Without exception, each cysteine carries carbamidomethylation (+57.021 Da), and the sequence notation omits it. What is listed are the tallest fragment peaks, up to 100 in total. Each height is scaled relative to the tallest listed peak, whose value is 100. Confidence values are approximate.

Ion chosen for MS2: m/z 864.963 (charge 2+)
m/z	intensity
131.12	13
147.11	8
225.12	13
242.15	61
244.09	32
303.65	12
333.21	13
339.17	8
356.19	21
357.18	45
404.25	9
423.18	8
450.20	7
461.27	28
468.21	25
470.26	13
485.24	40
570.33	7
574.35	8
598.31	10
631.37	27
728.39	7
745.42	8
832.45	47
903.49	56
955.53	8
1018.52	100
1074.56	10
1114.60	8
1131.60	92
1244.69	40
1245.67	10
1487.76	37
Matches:
#1 LQNELLDASNGLGASVK 99%
Calculated mass: 1727.9054 Da | Explained intensity: 91% | Taxon: Amycolatopsis mediterranei
Marked peaks: y1 at 147.11, b2-NH3 at 225.12, b2 at 242.15, int NE at 244.09, y3 at 333.21, b3-NH3 at 339.17, b3 at 356.19, int NEL at 357.18, y4 at 404.25, y5 at 461.27, b4-NH3 at 468.21, int NELL at 470.26, b4 at 485.24, a5 at 570.33, y6 at 574.35, b5 at 598.31, y7 at 631.37, y8-NH3 at 728.39, y8 at 745.42, y9 at 832.45, y10 at 903.49, y11 at 1018.52, y12 at 1131.60, y13 at 1244.69, y15 at 1487.76

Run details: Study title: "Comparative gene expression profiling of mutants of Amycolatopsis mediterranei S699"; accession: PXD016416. The sample material stems from Amycolatopsis mediterranei S699. Experimental condition: material: cells. Proteolysis was carried out with trypsin. For these measurements the instrument was Q Exactive.